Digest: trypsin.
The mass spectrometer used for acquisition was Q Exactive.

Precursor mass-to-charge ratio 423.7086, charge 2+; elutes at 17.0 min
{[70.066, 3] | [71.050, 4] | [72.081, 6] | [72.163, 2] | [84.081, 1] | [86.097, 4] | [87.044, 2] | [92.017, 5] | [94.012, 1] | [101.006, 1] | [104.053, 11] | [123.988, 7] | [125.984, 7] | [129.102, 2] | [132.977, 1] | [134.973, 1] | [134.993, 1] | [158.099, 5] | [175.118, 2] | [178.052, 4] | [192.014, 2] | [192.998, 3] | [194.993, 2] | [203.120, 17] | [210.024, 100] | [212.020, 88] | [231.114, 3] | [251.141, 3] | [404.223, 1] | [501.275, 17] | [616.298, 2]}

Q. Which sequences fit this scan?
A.
1. MVDPATGR	very high, 99%

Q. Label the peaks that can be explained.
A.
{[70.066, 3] imm(P) | [71.050, 4] ? | [72.081, 6] imm(V) | [72.163, 2] ? | [84.081, 1] ? | [86.097, 4] ? | [87.044, 2] ? | [92.017, 5] ? | [94.012, 1] ? | [101.006, 1] ? | [104.053, 11] imm(M) | [123.988, 7] ? | [125.984, 7] ? | [129.102, 2] ? | [132.977, 1] ? | [134.973, 1] ? | [134.993, 1] ? | [158.099, 5] ? | [175.118, 2] y1 | [178.052, 4] ? | [192.014, 2] ? | [192.998, 3] ? | [194.993, 2] ? | [203.120, 17] a2 | [210.024, 100] ? | [212.020, 88] ? | [231.114, 3] b2 | [251.141, 3] y5 2+ | [404.223, 1] y4 | [501.275, 17] y5 | [616.298, 2] y6}